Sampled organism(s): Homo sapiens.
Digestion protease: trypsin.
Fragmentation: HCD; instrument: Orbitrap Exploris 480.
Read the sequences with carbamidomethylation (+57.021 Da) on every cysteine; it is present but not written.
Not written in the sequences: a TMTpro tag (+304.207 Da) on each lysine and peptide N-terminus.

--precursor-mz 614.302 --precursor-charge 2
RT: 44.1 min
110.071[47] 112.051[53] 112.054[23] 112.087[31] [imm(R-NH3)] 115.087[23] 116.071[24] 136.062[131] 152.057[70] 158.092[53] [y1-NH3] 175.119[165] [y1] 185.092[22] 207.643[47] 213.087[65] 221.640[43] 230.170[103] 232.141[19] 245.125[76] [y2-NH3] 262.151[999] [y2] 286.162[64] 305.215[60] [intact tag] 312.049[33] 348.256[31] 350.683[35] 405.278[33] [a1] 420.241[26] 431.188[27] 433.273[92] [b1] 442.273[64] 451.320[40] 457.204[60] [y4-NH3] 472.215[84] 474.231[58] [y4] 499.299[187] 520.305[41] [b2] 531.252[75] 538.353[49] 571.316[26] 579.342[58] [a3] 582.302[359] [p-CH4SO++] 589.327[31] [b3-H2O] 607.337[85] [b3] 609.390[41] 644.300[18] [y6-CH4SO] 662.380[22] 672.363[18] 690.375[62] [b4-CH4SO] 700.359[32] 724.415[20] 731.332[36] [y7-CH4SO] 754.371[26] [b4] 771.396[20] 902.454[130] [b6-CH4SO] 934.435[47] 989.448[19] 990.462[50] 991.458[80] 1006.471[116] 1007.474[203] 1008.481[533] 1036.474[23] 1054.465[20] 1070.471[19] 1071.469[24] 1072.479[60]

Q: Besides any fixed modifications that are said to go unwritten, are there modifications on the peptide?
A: Yes. Reportable: oxidation on M4.

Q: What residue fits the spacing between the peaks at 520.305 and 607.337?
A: Observed difference: 87.032. Matching residue: serine (S). Residue mass: 87.032.

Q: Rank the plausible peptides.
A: QSSM(ox)PDSR
ID confidence: 99%
Runners-up: none in contention

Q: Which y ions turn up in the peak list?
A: y1, y2 and y4.

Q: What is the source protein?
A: A-kinase anchor protein SPHKAP (SPHKAP, Q2M3C7), residues 1236 to 1243.

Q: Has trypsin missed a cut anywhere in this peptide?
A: Zero.

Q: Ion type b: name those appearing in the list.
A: b1, b2, b3 and b4.